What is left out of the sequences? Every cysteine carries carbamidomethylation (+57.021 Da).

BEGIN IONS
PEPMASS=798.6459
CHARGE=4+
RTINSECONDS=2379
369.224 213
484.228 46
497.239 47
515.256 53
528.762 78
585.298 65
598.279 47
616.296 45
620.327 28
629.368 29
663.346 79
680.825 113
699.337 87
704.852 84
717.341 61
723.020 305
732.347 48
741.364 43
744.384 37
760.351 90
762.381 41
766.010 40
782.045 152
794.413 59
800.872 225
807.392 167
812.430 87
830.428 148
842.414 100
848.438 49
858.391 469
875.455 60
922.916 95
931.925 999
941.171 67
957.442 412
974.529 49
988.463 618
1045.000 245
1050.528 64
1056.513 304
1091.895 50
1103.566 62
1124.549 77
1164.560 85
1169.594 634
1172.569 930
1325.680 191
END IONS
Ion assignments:
484.228,y4
741.364,y6
842.414,y7
957.442,y8
1056.513,y9
528.762,y9²⁺
1169.594,y10
585.298,y10²⁺
1325.680,y12
663.346,y12²⁺
800.872,y14²⁺
858.391,y15²⁺
931.925,y16²⁺
988.463,y17²⁺
1045.000,y18²⁺
1172.569,y21²⁺
782.045,y21³⁺
848.438,b9
1103.566,b12
922.916,y16-H2O²⁺
616.296,b7-H2O
717.341,b8-H2O
830.428,b9-H2O
629.368,internal PSALLF
Match: SASSSLTTLPSALLFDCDGVLVDTEKDGHR [0.90]
Mods: only the fixed ones; Mass error: +2.9 ppm; Matched intensity: 75%; Bonds covered: 13 of 29; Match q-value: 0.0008; Peptide ends: one end was not made by the enzyme; Order taken from the database: S1-L9, P10-A12, C17-D18, G19-V20, E25-K26, D27-R30

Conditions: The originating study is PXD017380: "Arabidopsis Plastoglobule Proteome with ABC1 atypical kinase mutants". Derived from Arabidopsis thaliana. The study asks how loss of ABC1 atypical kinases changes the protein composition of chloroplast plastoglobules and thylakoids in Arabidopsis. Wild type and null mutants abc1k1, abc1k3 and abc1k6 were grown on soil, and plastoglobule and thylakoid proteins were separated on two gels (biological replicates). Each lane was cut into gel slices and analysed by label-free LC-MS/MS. enzyme=trypsin. Tandem mass spectra were obtained on Q Exactive.